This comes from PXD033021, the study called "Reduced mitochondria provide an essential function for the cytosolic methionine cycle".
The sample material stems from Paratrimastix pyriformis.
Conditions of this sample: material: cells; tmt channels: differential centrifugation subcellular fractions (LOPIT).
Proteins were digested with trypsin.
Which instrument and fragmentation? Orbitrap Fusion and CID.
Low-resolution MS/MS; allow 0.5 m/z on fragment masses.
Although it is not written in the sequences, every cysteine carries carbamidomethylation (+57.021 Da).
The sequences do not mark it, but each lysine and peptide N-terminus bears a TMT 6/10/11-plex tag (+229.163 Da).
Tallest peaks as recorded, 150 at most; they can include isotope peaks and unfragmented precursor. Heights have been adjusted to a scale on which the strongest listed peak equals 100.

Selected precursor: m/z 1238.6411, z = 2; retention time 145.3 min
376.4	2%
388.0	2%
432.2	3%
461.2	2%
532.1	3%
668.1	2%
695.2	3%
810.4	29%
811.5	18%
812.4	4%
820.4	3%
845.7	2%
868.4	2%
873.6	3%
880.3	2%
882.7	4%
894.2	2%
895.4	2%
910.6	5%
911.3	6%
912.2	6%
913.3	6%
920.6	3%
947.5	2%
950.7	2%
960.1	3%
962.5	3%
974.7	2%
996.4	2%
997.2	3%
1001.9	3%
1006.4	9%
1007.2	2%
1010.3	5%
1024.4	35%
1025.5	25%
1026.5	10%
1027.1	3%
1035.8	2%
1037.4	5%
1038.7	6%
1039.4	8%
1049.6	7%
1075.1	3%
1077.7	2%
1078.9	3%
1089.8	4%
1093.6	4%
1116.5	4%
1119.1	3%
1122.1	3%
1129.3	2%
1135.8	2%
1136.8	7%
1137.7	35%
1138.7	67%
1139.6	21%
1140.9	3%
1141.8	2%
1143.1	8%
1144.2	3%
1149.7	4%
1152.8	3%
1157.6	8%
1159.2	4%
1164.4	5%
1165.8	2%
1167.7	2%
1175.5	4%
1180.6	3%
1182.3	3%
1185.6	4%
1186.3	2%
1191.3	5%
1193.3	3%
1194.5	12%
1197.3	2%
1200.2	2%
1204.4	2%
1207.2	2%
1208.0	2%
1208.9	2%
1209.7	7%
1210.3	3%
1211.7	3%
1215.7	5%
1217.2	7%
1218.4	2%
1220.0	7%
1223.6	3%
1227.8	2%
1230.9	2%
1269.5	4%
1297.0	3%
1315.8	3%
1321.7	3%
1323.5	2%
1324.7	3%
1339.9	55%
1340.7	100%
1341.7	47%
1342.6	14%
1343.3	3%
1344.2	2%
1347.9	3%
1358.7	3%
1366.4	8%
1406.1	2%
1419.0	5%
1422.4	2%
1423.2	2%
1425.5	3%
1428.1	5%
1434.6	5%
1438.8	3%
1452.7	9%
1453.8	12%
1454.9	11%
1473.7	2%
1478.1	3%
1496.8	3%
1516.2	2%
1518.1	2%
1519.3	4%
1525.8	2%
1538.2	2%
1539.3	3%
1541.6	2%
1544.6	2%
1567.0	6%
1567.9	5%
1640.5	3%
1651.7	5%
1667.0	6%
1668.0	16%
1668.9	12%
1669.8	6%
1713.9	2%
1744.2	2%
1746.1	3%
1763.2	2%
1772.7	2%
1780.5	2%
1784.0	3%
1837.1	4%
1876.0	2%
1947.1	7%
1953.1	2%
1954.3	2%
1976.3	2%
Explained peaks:
* 1038.7 = y9+
* 1185.6 = y10+
* 1339.9 = y12+
* 1452.7 = y13+
* 1667.0 = y15+
* 461.2 = b2+
* 810.4 = b5+
* 911.3 = b6+
* 1024.4 = b7+
* 1137.7 = b8+
* 1438.8 = b11+
* 1167.7 = y10-H2O+
* 1321.7 = y12-H2O+
* 1006.4 = b7-H2O+
* 811.5 = b5+ isotope
* 1007.2 = b7-H2O+ isotope
* 1025.5 = b7+ isotope
Sequence: ACAYDTLIPGFGTYNTLTLR, good, 90%
Mods: only the fixed ones | Error: +0.2 ppm | Bond coverage: 7 of 19 | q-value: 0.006 | Taxon: Paratrimastix pyriformis | Precursor neutral mass: 2475.268 Da | Residues whose order the peaks leave open: A1-C2, A3-D5, P9-G10, G12-R20